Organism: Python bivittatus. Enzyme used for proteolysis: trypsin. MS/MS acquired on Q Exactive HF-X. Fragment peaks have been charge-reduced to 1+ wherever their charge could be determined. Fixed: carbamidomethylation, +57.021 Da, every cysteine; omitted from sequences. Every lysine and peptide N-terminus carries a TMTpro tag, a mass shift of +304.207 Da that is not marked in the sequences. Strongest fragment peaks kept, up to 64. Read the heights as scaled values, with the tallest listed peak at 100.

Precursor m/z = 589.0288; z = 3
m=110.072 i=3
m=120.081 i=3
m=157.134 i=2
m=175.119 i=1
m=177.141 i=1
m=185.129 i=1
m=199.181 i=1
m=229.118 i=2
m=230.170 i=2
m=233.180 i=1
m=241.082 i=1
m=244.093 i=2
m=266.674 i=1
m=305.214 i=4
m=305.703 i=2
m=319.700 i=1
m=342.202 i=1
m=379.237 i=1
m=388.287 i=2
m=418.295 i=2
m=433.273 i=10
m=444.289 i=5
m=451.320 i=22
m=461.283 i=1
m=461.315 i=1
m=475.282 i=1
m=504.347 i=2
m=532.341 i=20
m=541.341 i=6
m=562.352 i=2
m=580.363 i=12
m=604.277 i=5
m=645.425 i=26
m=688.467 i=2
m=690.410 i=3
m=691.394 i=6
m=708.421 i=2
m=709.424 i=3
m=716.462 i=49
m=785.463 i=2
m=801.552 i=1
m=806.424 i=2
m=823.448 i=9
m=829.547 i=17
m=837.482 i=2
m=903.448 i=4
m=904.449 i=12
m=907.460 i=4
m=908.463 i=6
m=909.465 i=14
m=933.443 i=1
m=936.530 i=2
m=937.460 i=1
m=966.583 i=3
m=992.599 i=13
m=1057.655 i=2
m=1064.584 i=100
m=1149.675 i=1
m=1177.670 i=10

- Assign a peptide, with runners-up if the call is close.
  QVLALLDQEK
Assignment confidence: very strong, 99%

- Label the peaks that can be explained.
  internal LA-CO = 157.134 | internal LA = 185.129 | internal LD = 229.118 | internal DQ = 244.093 | whole tag = 305.214 | internal LLD = 342.202 | b(1)+ = 433.273 | y(1)+ = 451.320 | a(2)+ = 504.347 | b(2)+ = 532.341 | y(2)-H2O+ = 562.352 | y(2)+ = 580.363 | b(3)+ = 645.425 | a(4)+ = 688.467 | y(3)-H2O+ = 690.410 | y(3)-NH3+ = 691.394 | y(3)+ = 708.421 | b(4)+ = 716.462 | a(5)+ = 801.552 | y(4)-NH3+ = 806.424 | y(4)+ = 823.448 | b(5)+ = 829.547 | y(5)+ = 936.530 | b(7)+ = 1057.655

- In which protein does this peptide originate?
  Cytoskeleton-associated protein 4 (CKAP4, A0A9F2QY41), residues 466 to 475.

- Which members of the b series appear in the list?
  b1, b2, b3, b4, b5 and b7.

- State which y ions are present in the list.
  y1, y2, y3, y4 and y5.